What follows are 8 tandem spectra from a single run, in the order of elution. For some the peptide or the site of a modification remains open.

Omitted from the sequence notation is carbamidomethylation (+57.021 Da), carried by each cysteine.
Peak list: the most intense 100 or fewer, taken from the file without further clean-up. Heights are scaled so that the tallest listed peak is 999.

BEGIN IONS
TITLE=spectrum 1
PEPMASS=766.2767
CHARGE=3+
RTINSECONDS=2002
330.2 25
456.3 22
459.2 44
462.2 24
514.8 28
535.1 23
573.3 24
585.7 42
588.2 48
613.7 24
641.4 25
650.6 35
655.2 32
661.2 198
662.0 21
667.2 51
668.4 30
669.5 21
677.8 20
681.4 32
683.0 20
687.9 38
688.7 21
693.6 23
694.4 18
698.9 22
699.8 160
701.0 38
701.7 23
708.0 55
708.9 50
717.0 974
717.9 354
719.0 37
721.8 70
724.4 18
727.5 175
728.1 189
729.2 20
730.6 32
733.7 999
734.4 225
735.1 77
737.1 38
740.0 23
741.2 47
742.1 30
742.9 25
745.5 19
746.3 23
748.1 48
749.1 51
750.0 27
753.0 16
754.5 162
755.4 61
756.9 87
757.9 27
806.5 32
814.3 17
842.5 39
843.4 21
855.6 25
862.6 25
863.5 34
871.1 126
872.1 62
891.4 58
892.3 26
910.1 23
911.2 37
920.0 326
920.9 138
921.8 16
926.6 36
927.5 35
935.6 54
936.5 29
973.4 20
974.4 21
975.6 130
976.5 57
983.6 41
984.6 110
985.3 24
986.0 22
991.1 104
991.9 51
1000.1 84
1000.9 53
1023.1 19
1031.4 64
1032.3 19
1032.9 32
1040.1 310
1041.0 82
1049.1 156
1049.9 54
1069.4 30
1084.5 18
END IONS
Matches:
* AEEEGGS(ph)EEEGSDRS(ph)PQESK, 0.85
* AEEEGGS(ph)EEEGSDRSPQES(ph)K, 0.05
Positional isomers that this scan does not fully resolve.
Modifications: phosphorylation on S7 and phosphorylation on S15 | Molecular formula: C82H131N25O48P2 | Species: Mus musculus
Identified fragments (best match):
- b3, 330.2
- b4, 459.2
- b6, 573.3
- y18^3, 699.8
- parent-H3PO4^3, 733.7
- b15-H3PO4^2, 806.5
- y16-H3PO4^2, 871.1
- y16^2, 920.0
- y17-H2O^2, 975.6
- y17^2, 984.6
- y18-H3PO4^2, 1000.1
- y18-H2O^2, 1040.1
- y18^2, 1049.1

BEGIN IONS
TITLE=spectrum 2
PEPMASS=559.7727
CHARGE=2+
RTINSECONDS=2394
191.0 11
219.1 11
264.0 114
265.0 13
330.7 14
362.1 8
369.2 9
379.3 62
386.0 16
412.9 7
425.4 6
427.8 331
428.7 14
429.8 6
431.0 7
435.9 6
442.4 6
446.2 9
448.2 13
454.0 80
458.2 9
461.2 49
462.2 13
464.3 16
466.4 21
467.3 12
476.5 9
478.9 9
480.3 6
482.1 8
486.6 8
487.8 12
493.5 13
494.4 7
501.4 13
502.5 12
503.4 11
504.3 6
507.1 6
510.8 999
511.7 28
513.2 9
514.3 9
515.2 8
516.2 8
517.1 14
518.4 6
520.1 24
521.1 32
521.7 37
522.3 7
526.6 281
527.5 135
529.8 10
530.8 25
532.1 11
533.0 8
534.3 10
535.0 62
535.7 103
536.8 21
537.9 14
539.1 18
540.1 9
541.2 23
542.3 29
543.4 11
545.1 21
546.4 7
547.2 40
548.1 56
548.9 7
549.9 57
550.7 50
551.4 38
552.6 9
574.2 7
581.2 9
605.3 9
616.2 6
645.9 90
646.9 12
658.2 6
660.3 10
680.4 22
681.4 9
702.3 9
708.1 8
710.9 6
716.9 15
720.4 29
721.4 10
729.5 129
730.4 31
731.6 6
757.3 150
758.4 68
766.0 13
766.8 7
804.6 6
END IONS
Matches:
* S(ph)PPPPPPPPR, 0.30
Identified fragments:
- b3-H3PO4, 264.0
- y7^2, 379.3
- y8^2, 427.8
- y4, 466.4
- parent-H3PO4^2, 510.8
- y7, 757.3
- y7 isotope, 758.4

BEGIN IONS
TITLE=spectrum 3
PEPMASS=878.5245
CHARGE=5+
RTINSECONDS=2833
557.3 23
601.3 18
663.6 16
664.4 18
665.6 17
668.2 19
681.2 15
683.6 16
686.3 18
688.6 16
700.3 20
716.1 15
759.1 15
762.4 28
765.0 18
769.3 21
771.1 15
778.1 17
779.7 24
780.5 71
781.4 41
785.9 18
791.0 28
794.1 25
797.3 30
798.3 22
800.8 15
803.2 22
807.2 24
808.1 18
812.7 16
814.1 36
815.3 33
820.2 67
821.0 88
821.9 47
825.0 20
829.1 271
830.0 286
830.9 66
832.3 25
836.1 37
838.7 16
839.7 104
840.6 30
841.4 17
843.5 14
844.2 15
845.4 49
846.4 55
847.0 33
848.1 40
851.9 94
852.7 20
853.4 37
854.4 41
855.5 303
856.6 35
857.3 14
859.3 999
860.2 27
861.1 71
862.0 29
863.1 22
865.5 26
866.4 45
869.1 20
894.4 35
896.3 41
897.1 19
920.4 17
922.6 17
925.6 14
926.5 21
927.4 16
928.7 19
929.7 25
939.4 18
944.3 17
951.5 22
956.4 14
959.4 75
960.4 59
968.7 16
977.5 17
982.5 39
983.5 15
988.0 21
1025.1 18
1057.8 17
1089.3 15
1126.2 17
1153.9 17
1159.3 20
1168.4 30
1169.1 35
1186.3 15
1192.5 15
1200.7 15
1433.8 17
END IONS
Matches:
* EEEEEGEKEEEEEGQEEEEEEDEGVKS(ph)DQAEEGGS(ph)EK, 0.99
Modifications: phosphorylation on S27 and phosphorylation on S35 | Molecular formula: C165H252N42O94P2 | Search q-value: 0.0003 | Species: Mus musculus
Identified fragments:
- y5, 557.3
- y7-H2O, 797.3
- b7, 832.3
- y15^2, 855.5
- parent-H3PO4^5, 859.3

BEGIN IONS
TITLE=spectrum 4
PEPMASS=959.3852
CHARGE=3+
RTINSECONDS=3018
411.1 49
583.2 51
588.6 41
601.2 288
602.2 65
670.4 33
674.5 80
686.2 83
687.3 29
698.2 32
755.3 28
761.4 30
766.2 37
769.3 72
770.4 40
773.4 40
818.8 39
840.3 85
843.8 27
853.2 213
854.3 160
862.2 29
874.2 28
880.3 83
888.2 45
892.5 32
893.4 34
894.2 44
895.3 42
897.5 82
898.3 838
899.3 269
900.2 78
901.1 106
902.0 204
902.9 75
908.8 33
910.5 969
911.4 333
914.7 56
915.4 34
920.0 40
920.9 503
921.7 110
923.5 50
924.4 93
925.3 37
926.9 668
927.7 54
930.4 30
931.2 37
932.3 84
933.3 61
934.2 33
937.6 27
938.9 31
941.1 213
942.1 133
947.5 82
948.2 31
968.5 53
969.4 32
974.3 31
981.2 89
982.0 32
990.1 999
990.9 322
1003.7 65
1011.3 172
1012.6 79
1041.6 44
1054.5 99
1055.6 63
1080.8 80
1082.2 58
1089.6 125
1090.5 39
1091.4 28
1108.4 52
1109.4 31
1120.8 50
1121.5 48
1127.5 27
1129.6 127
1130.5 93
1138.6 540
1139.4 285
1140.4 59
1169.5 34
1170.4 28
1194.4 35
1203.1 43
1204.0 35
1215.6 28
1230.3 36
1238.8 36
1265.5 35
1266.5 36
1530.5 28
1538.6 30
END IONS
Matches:
* EAAEAEPAEPSSPAAEAEGASASS(ph)TSS(ph)PK, 0.50
* EAAEAEPAEPSSPAAEAEGASAS(ph)STSS(ph)PK, 0.20
* EAAEAEPAEPSSPAAEAEGASASSTS(ph)S(ph)PK, 0.10
* EAAEAEPAEPSSPAAEAEGASASST(ph)SS(ph)PK, 0.05
Positional isomers that this scan does not fully resolve.
Species: Mus musculus
Identified fragments (best match):
- y3, 411.1
- b6-H2O, 583.2
- b6, 601.2
- b6 isotope, 602.2
- y14-H3PO4^2, 686.2
- y7-H3PO4, 755.3
- y6, 766.2
- y7, 853.2
- b9-H2O, 880.3
- y19-H3PO4^2, 892.5
- y8, 924.4
- y8 isotope, 925.3
- parent-H3PO4^3, 926.9
- y19-H2O^2, 932.3
- y20-H3PO4^2 or y19^2, 941.1
- y20^2, 990.1
- y9, 1011.3
- y21^2, 1054.5
- y23-H3PO4^2, 1089.6
- y23-H2O^2, 1129.6
- y23^2, 1138.6
- b12, 1169.5
- y24^2, 1203.1
- b13, 1266.5

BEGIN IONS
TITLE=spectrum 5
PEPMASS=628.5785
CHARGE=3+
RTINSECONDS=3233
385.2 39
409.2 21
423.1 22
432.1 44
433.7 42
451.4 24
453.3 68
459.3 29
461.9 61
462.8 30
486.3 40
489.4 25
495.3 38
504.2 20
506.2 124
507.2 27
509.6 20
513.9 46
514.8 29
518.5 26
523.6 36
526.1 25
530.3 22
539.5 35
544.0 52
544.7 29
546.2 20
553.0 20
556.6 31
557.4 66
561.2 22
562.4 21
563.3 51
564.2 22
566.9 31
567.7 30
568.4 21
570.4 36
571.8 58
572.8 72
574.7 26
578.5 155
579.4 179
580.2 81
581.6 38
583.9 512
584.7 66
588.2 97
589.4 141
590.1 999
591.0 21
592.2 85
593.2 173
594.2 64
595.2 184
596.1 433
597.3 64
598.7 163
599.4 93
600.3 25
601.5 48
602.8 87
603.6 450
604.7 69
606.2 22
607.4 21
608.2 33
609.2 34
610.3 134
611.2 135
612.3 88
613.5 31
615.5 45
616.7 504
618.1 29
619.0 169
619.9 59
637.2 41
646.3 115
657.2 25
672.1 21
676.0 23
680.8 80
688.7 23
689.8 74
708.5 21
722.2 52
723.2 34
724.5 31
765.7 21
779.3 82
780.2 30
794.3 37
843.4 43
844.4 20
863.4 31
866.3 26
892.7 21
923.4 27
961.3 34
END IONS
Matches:
* T(ph)HSTSS(ph)SIGSGESPFSR, 0.15
* THS(ph)TSS(ph)SIGSGESPFSR, 0.15
* T(ph)HSTSSS(ph)IGSGESPFSR, 0.10
* THS(ph)TSSS(ph)IGSGESPFSR, 0.10
Positional isomers that this scan does not fully resolve.
Identified fragments (best match):
- y4, 506.2
- y5, 593.2
- parent-H3PO4^3, 596.1
- y7, 779.3
- y7 isotope, 780.2
- y8, 866.3
- y9, 923.4
- b8, 961.3

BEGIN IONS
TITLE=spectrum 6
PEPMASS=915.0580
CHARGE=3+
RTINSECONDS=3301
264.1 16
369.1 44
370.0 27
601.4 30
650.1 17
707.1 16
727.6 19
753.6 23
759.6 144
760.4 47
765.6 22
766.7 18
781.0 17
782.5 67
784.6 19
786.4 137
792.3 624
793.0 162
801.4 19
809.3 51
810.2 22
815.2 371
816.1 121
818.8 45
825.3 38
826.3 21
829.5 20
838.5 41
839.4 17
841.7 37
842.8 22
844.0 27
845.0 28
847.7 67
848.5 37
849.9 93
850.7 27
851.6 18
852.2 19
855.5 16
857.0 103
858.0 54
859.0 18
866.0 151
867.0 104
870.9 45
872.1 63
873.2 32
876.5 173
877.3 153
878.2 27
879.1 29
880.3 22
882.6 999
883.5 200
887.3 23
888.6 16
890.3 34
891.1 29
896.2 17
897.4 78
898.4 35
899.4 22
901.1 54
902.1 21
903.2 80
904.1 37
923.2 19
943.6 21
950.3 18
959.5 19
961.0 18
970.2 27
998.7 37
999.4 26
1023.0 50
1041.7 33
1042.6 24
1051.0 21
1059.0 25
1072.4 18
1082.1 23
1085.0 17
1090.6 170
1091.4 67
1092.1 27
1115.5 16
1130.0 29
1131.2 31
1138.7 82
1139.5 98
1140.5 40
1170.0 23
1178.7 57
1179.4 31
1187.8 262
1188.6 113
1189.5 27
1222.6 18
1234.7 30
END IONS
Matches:
* MAS(ph)PPPSGPPSAAHTPFHQS(ph)PVEEK, 0.90
* MAS(ph)PPPSGPPSAAHT(ph)PFHQSPVEEK, 0.05
Positional isomers that this scan does not fully resolve.
Modifications: phosphorylation on S3 and phosphorylation on S20 | Molecular formula: C114H173N31O42P2S | Species: Mus musculus
Identified fragments (best match):
- b4-H3PO4, 369.1
- y5, 601.4
- y22-H3PO4^3 or y21^3, 759.6
- b16^2, 782.5
- y22-H2O^3 or y22-NH3^3, 786.4
- y22^3, 792.3
- y23-H3PO4^3, 815.2
- y14^2, 829.5
- parent-H3PO4^3, 882.6
- y17^2, 970.2
- y18^2, 998.7
- b20-H3PO4^2, 1023.0
- y20^2, 1090.6
- y22-H3PO4^2 or y21^2, 1138.7
- b22^2, 1170.0
- y22^2, 1187.8
- b23^2, 1234.7

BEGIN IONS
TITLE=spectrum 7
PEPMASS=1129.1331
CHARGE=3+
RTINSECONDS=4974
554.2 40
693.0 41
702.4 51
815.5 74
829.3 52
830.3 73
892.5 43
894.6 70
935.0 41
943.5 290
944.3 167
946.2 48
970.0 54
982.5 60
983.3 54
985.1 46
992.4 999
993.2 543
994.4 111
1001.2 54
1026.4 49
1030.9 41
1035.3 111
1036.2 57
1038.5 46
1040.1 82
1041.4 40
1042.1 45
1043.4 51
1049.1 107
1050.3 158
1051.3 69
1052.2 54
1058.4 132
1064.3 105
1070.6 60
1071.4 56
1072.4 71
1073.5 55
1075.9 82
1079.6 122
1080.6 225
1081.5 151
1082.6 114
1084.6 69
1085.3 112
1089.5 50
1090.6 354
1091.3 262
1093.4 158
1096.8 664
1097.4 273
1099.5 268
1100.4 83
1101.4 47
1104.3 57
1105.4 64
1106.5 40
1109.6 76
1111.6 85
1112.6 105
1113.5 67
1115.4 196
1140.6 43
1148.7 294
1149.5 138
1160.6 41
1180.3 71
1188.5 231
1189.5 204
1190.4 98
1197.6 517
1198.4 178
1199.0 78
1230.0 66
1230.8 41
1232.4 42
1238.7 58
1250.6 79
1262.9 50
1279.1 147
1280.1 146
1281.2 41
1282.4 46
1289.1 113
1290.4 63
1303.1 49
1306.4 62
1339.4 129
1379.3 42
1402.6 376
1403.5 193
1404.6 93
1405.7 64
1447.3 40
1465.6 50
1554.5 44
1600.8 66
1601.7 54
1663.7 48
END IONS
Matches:
* HFTEQWYPVTLPTGS(ph)GGSGGMGSGGGGGSGGGS(ph)GGK, 0.25
* HFTEQWYPVTLPTGS(ph)GGSGGMGSGGGGGS(ph)GGGSGGK, 0.25
* HFTEQWYPVTLPTGS(ph)GGSGGMGS(ph)GGGGGSGGGSGGK, 0.10
* HFTEQWYPVTLPT(ph)GSGGSGGMGSGGGGGSGGGS(ph)GGK, 0.05
Positional isomers that this scan does not fully resolve.
Identified fragments (best match):
- b6, 829.3
- b16-H3PO4^2, 892.5
- y25-H3PO4^2 or y24^2, 943.5
- b7 or y25^2, 992.4
- y26-H2O^2, 1040.1
- y26^2, 1049.1
- y27-H3PO4^2, 1050.3
- y14, 1058.4
- b20^2, 1070.6
- b8-NH3, 1072.4
- b8-NH3 isotope, 1073.5
- b8, 1089.5
- y27-H2O^2, 1090.6
- parent-H3PO4^3, 1096.8
- y15-H2O, 1097.4
- y27^2, 1099.5
- y15, 1115.4
- y29-H3PO4^2 or y28^2, 1148.7
- a9, 1160.6
- b9, 1188.5
- b9 isotope, 1189.5
- y29^2, 1197.6
- y30-H3PO4^2, 1230.0
- y30^2, 1279.1
- b11, 1402.6
- b11 isotope, 1403.5
- b13, 1600.8
- b13 isotope, 1601.7

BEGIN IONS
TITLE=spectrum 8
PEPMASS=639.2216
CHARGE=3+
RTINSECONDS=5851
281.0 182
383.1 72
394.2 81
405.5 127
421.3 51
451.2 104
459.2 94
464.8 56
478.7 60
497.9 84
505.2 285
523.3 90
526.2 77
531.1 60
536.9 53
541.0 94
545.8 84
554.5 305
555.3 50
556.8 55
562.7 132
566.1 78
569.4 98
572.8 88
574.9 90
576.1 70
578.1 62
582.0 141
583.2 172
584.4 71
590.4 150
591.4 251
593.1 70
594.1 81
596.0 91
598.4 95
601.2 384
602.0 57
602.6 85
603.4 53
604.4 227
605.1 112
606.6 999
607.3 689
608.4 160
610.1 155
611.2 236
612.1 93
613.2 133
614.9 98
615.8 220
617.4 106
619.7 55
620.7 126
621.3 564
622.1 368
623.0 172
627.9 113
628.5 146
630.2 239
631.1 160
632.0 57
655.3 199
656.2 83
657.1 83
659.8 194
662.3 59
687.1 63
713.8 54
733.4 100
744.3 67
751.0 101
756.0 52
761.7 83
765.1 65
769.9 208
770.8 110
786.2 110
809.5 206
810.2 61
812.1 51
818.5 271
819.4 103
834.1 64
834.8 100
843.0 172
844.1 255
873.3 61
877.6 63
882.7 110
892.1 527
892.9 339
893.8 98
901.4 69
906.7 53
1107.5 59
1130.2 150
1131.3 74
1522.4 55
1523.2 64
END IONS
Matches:
* EESEES(ph)DEDMGFGLFD, 0.45
* EESEES(ph)EDDMGFGLFD, 0.40
More than one peptide fits the precursor and some of the fragments.
Identified fragments (best match):
- y2, 281.0
- y3, 394.2
- y4, 451.2
- b8-H3PO4^2, 459.2
- b9-H2O^2, 556.8
- y5, 598.4
- b5, 604.4
- parent-H3PO4^3, 606.6
- y6, 655.3
- y6 isotope, 656.2
- b11^2, 659.8
- b12^2, 733.4
- b13^2, 761.7
- y7, 786.2
- b14-H2O^2, 809.5
- b14^2, 818.5
- b15-H3PO4^2, 843.0
- b15^2, 892.1
- y8, 901.4
- b9, 1130.2
- b9 isotope, 1131.3
- b13, 1522.4
- b13 isotope, 1523.2

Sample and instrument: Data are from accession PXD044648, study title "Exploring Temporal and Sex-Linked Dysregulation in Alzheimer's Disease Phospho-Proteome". Species sampled: Mus musculus. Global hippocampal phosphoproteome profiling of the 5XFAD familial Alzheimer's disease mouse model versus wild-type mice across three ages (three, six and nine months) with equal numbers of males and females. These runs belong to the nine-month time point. Sample conditions: material: hippocampus; time: 9 months of age; extract: TiO2-enriched phosphopeptides. Digested with trypsin. Instrument used: LTQ Orbitrap Elite. Fragmentation used: CID. MS2 resolution: low (0.5 m/z tolerance).